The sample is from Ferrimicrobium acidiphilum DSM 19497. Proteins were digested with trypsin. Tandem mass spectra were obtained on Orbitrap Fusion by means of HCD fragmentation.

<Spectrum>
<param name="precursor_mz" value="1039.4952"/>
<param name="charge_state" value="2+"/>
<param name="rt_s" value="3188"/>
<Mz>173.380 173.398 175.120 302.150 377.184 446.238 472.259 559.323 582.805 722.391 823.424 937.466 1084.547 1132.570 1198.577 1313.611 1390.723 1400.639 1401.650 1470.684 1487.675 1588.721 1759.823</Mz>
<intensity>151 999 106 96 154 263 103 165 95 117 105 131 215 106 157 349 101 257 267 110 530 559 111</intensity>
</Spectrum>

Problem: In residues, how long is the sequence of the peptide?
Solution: Its length is 19 residues.

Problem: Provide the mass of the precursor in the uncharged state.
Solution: 2076.976 Da, from (m/z − 1.00728) × 2.

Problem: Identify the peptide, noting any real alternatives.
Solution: ATFGLTSSN(+0.98)NFNTYLGVDR (probable) or ATFGLTSSNN(+0.98)FNTYLGVDR (outside chance)

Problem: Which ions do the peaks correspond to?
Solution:
  175.120 y1
  446.238 y4
  559.323 y5
  722.391 y6
  823.424 y7
  937.466 y8
  1084.547 y9
  1198.577 y10
  1313.611 y11
  1400.639 y12
  1487.675 y13
  1588.721 y14
  377.184 b4
  302.150 b3-18
  472.259 b5-18
  1401.650 y12 isotope

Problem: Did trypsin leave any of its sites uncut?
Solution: Missed sites: 0.

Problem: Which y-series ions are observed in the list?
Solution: y1, y4, y5, y6, y7, y8, y9, y10, y11, y12, y13 and y14.

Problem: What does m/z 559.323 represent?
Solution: That peak, m/z 559.323, is y5: the last 5 residues (LGVDR), charge 1+.

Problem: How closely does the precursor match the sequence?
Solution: The calculated value is m/z 1039.4949, and the resulting error is +0.3 ppm.